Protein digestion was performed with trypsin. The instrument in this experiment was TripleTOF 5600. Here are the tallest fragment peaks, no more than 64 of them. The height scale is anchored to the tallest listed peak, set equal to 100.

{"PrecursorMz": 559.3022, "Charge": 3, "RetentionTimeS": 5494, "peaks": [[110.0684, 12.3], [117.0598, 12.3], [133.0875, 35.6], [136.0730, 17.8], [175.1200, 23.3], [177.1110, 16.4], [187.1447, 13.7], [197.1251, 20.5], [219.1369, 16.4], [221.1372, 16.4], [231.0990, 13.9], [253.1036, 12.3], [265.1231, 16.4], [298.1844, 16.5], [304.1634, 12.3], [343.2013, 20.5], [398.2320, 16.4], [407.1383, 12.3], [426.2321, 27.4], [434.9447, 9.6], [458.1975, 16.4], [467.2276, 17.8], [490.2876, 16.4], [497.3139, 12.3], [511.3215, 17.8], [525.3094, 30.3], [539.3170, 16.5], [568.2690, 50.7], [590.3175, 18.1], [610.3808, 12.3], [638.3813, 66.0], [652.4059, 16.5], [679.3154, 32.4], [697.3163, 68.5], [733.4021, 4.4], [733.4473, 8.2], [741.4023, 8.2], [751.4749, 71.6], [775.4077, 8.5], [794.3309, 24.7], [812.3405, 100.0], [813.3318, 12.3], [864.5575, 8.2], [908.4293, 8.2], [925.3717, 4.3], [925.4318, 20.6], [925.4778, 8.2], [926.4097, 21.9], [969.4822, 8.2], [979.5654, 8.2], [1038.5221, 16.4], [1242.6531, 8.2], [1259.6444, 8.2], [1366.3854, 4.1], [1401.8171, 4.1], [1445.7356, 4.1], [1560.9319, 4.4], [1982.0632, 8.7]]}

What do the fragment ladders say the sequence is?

The precursor at m/z 559.3022 with charge 3+ has a neutral mass of 1674.885 Da.

y ions read from the C-terminal end; the starting point is water plus a proton (19.018):
y1 175.1200: +156.1022 = R
y2 304.1634: +129.0434 = E
y3 467.2276: +163.0642 = Y
y4 568.2690: +101.0414 = T
y5 697.3163: +129.0473 = E
y6 812.3405: +115.0242 = D
y7 925.4318: +113.0913 = L/I
y8 1038.5221: +113.0903 = L/I
Final y -> MH+: 637.37 = an unread stretch

b ladder (N-terminus first), start = proton (1.007):
b2 197.1251: +196.1178 = a gap, perhaps P + V
b 525.3094: +328.1843 = an unread stretch
b 638.3813: +113.0719 = L/I
b 751.4749: +113.0936 = L/I
b 864.5575: +113.0826 = L/I
b 979.5654: +115.0079 = D

Combined: [196.1178 Da][328.1843 Da]LLLDETYER. These steps give only the mass of each gap. L stands for leucine or isoleucine, which have the same mass.

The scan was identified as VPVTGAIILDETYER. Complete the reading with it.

VP accounts for the 196.1178 gap (calc. 196.121).
VTGA accounts for the 328.1843 gap (calc. 328.175).
The whole peptide comes to 1674.883 Da, against 1674.885 measured.

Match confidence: 0.99
Assigned peaks: 812.34 y6, 751.47 b8, 697.32 y5, 638.38 b7, 568.27 y4, 679.32 y5-H2O, 525.31 b6, 794.33 y6-H2O, 175.12 y1, 925.43 y7, 197.13 b2, 343.20 int(TGAI), 136.07 Y immonium, 467.23 y3, 539.32 int(PVTGAI), 1038.52 y8, 231.10 int(ET), 304.16 y2, 497.31 a6, 733.45 b8-H2O, 864.56 b9, 979.57 b10